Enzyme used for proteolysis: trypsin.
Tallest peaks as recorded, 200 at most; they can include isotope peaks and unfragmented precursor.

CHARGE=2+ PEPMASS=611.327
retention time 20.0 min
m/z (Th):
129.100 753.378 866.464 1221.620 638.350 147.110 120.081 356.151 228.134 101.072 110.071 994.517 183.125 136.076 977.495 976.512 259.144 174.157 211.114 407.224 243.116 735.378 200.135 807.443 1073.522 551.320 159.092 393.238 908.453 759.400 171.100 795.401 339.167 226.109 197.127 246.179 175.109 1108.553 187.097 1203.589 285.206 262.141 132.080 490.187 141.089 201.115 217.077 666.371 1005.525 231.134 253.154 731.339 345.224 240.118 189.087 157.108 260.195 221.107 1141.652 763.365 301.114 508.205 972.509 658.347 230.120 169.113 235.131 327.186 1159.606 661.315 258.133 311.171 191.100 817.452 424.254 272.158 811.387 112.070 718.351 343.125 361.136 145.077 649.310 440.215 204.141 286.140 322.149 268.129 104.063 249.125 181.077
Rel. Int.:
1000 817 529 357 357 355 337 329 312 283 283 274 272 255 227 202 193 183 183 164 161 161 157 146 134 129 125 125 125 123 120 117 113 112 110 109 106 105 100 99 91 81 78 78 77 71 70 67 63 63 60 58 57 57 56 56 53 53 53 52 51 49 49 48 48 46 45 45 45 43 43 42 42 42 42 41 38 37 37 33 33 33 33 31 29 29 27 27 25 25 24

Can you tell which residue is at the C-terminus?
Lysine, written K.

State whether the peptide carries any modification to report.
Yes, specifically deamidation on N5.

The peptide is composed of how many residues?
Its length is 11 residues.

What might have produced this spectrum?
LNQIN(deam)SGTFVK
Certainty: 99%

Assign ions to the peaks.
- 129.100: y1-H2O
- 753.378: y7
- 866.464: y8
- 638.350: y6
- 147.110: y1
- 120.081: imm F
- 228.134: b2
- 101.072: imm Q
- 994.517: y9
- 977.495: y9-NH3
- 976.512: y9-H2O
- 735.378: y7-H2O
- 200.135: a2
- 551.320: y5
- 339.167: b3-NH3
- 246.179: y2
- 1108.553: y10
- 311.171: y6-NH3++
- 811.387: b8-H2O
- 361.136: N(deam)SGT internal

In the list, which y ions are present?
y1, y2, y5, y6, y7, y8, y9 and y10.

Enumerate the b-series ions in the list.
b2.

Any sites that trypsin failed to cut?
Zero.

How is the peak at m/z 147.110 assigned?
The ion y1 gives the peak at m/z 147.110; it corresponds to the last residue (K), charge 1+.